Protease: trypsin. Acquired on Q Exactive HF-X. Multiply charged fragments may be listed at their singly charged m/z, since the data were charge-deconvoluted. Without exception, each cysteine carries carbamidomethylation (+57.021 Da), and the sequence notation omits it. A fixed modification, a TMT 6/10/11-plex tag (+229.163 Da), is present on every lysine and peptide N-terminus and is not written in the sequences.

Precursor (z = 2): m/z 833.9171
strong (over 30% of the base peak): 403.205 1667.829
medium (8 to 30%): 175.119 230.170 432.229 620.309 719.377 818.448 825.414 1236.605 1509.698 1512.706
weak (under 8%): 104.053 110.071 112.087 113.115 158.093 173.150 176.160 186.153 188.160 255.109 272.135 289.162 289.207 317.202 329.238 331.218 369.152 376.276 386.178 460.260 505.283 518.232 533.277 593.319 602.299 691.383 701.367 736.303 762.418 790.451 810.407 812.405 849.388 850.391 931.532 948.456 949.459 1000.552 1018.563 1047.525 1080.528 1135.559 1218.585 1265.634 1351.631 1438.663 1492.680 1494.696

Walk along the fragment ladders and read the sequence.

The precursor has m/z 833.9171 and charge 2+, which gives a neutral mass of 1665.820 Da.

y series, C-terminal residue first, counted from water plus a proton (19.018):
y1 175.119: +156.101 = R
y2 289.162: +114.043 = N
y3 403.205: +114.043 = N
y4 518.232: +115.027 = D
y6 736.303: +218.071 = maybe A + M(+15.99), or M + S; order not shown
y7 849.388: +113.085 = L/I
y8 948.456: +99.068 = V
y9 1047.525: +99.069 = V
Going from the last y ion to the whole peptide (MH+): 619.30 = residues not identified by this step

b ladder, read from the N-terminal end, beginning with a proton (1.007):
b1 317.202: +316.195 = S with the terminal +229.16
b2 432.229: +115.027 = D
b3 533.277: +101.048 = T
b4 620.309: +87.032 = S
b5 719.377: +99.068 = V
b6 818.448: +99.071 = V
b7 931.532: +113.084 = L/I
b8 1018.563: +87.031 = S

Joining the ladders at b 1018.563 and y 518.232: 131.04 = M

The matched peptide is SDTSVVLSMDNNR, calculated mass 1665.819 Da. Note that the steps do not separate L from I.

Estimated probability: 0.99
Peak annotations: 104.05 imm M, 112.09 imm R-NH3, 158.09 y1-NH3, 175.12 y1, 230.17 whole tag, 272.14 y2-NH3, 289.16 y2, 289.21 a1, 317.20 b1, 386.18 y3-NH3, 403.21 y3, 432.23 b2, 505.28 a3, 518.23 y4, 533.28 b3, 602.30 b4-H2O, 620.31 b4, 691.38 a5, 701.37 b5-H2O, 719.38 b5, 736.30 y6, 790.45 a6, 818.45 b6, 849.39 y7, 931.53 b7, 948.46 y8, 1000.55 b8-H2O, 1018.56 b8, 1047.53 y9, 1218.59 y11-NH3